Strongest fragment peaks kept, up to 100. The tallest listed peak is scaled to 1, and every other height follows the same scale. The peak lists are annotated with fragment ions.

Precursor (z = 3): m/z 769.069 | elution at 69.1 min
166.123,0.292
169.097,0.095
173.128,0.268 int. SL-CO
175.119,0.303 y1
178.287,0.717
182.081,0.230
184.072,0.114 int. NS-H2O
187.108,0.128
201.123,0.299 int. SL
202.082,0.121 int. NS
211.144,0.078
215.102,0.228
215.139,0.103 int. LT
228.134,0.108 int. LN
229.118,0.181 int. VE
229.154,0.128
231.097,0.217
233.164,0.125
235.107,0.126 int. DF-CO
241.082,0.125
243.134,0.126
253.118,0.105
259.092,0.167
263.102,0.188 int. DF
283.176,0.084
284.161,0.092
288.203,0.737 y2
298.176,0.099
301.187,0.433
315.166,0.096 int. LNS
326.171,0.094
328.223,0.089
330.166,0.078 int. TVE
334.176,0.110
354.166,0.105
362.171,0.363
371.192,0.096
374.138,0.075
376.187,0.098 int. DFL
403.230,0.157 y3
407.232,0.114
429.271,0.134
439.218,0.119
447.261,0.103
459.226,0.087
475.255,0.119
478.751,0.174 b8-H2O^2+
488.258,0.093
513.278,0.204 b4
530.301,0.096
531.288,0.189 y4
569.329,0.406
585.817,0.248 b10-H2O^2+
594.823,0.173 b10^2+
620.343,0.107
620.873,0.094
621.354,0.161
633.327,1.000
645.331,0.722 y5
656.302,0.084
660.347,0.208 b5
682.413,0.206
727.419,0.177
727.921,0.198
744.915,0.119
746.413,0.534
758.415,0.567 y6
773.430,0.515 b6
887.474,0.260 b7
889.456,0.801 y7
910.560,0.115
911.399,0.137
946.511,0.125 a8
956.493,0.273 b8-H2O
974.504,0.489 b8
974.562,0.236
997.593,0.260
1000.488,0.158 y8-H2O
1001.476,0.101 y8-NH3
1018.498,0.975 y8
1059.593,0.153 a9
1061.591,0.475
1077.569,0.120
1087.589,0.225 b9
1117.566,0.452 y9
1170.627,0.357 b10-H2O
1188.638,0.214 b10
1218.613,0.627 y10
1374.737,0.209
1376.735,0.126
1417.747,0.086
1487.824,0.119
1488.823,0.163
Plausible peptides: {"LRQDFLNSLTVEMLNQDLR": "high, 99%"}
Modified residues: none
Molecular formula: C99H165N29O32S
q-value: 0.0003
Protein match: Protein YhjJ (yhjJ, P37648)
Residues: 420-438
Taxon: Escherichia coli
Neutral mass: 2304.185 Da

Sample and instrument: Taxon: Escherichia coli. The sample: run type: fraction series; strain: K12; material: affinity pull-down eluate from cell lysate; genotype: SPA-tagged nusG; treatment: anti-FLAG pull-down, bait NusG; extract: sulfo-SDA crosslinked tryptic peptides, peptide size exclusion fraction; fraction: SEC fraction 08. The protease used was trypsin. Instrument | Orbitrap Fusion Lumos.